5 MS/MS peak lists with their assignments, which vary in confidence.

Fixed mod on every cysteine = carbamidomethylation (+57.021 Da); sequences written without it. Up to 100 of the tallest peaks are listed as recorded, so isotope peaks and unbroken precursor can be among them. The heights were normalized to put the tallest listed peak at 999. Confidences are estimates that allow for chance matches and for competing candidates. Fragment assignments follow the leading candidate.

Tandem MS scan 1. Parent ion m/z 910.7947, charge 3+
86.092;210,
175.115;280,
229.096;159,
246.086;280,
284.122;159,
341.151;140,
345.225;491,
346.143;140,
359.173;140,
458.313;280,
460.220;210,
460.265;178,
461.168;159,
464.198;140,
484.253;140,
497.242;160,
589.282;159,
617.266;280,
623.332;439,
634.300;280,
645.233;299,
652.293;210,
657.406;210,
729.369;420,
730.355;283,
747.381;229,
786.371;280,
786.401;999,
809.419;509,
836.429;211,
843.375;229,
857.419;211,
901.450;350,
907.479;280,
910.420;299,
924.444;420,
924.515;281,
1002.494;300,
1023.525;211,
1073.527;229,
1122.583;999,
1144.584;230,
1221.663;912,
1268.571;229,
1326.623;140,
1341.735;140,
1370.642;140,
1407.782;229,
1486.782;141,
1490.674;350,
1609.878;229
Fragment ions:
652.293,y5
836.429,y7 +LA
907.479,y8 +A
1144.584,y20++
1268.571,b11
634.300,y5-H2O
924.444,b9-H2O
Proposed sequence: LTNNNAQGEYYITDIIALAYQEGR (50%); NMITGAAQMDGAILVVAATDGPMPQTR selected as M+1 (20%)
Different peptides fit this precursor.

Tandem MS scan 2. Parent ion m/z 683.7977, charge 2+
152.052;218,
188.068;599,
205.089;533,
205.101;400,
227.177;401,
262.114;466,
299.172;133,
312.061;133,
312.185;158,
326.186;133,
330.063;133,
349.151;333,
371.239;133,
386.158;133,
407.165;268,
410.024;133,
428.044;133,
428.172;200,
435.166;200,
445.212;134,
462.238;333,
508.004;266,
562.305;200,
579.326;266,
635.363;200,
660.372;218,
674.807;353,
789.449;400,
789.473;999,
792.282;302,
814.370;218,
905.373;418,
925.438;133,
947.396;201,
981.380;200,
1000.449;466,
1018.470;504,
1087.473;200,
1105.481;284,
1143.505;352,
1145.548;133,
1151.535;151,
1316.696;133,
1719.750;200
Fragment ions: none
Proposed sequence: unidentified

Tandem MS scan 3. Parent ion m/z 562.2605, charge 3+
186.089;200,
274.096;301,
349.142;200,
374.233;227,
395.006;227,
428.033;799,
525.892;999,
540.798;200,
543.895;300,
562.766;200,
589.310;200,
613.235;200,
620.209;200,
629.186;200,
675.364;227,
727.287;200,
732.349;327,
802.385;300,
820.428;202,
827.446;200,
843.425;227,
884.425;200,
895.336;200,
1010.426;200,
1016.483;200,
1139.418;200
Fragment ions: none
Proposed sequence: unassigned

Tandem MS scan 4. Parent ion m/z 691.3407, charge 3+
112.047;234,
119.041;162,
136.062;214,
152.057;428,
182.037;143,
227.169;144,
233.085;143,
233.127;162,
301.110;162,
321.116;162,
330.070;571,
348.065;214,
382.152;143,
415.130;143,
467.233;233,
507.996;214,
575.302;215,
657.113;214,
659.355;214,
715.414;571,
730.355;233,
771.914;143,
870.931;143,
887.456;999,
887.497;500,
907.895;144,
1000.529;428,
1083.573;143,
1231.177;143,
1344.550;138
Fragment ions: none
Proposed sequence: none found

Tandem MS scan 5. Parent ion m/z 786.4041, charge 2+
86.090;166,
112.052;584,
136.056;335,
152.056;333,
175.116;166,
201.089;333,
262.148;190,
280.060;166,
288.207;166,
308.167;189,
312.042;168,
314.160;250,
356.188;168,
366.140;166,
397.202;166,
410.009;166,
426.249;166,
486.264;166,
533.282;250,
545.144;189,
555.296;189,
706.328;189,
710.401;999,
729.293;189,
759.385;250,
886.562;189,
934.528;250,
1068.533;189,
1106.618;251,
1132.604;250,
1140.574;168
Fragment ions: none
Proposed sequence: none found

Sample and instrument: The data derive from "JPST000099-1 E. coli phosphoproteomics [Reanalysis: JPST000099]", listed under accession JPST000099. In terms of species, the sample is from Escherichia coli. Proteolysis: trypsin. Analysis was carried out on TripleTOF 5600.